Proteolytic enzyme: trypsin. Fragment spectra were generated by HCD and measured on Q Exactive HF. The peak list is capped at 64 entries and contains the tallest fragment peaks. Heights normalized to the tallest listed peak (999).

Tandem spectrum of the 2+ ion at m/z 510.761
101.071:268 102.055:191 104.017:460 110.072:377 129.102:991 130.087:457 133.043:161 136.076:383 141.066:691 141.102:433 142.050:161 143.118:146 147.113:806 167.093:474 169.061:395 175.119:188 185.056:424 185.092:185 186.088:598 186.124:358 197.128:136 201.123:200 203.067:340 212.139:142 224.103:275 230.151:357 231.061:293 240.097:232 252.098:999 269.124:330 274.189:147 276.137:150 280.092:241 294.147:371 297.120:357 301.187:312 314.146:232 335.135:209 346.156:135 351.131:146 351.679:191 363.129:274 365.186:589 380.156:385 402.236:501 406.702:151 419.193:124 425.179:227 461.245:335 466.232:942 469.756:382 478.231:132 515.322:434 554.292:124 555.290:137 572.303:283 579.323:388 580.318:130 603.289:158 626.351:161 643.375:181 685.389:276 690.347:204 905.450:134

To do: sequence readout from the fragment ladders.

The precursor, m/z 510.761 with charge state 2+, has neutral mass 1019.507 Da.

y ladder, starting at 19.018 for water plus a proton, read from the C-terminus:
y1 147.113: +128.095 = K
y2 294.147: +147.034 = M(+15.99)
y3 365.186: +71.039 = A
y4 466.232: +101.046 = T
y5 579.323: +113.091 = L/I
Gap between the last y ion and the whole peptide (MH+): 441.19 = a stretch of undetermined residues

b ladder from the N-terminus, baseline proton = 1.007:
b1 186.088: +185.081 = Q with the terminal +57.02
b2 314.146: +128.058 = Q
b4 555.290: +241.144 = possibly L/I + Q

From b 314.146, y 579.323 and the neutral mass: 128.05 = Q

The sequence assigned to this spectrum is (cam)-QQQLTAM(ox)K, and its computed mass is 1019.507 Da. These steps cannot tell L from I.

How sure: 85%
What each peak is:
147.113	y1
294.147	y2
365.186	y3
466.232	y4
579.323	y5
186.088	b1
314.146	b2
555.290	b4
129.102	y1-18
130.087	y1-17
230.151	y2-64
276.137	y2-18
301.187	y3-64
402.236	y4-64
515.322	y5-64
643.375	y6-64
690.347	y6-17
297.120	b2-17
425.179	b3-17
101.071	imm Q